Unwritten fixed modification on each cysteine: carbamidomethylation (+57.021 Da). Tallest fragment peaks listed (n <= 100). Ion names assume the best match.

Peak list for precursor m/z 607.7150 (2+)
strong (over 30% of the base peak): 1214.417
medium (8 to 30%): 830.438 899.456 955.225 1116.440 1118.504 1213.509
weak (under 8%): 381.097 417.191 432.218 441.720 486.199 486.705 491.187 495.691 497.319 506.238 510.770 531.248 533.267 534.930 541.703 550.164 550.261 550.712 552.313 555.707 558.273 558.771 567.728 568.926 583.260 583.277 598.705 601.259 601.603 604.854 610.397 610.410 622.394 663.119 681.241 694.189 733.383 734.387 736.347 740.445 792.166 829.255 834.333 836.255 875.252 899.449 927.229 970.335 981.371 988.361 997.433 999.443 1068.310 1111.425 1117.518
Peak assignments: 552.31 = y_4, 834.33 = y_6, 486.20 = y_7++, 381.10 = b_2, 663.12 = b_4, 792.17 = b_5, 955.23 = b_6, 1068.31 = b_7, 736.35 = y_6-H3PO4, 694.19 = b_5-H3PO4, 970.34 = b_7-H3PO4, 927.23 = a_6, 598.71 = precursor-H2O++, 1214.42 = precursor, 486.71 = y_7++ isotope
Rank 1: Y[+79.9663]HS[+79.9663]DEYIK
Estimated probability: 99%
Alternative assignments: nothing close
PTMs: phosphorylation on Y1 and phosphorylation on S3; Molecular formula: C48H69N11O22P2; From protein: Histone deacetylase 2 (HDAC2, Q92769); Species: Homo sapiens; Neutral mass: 1213.415 Da; Stretches of unproven order: S3-D4

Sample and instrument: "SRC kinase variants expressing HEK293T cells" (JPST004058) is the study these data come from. The sample analysed here came from Homo sapiens. The sample: strain: HEK293T; material: cell lysate; extract: TiO2 phosphopeptide enrichment. Protease for the digest: trypsin.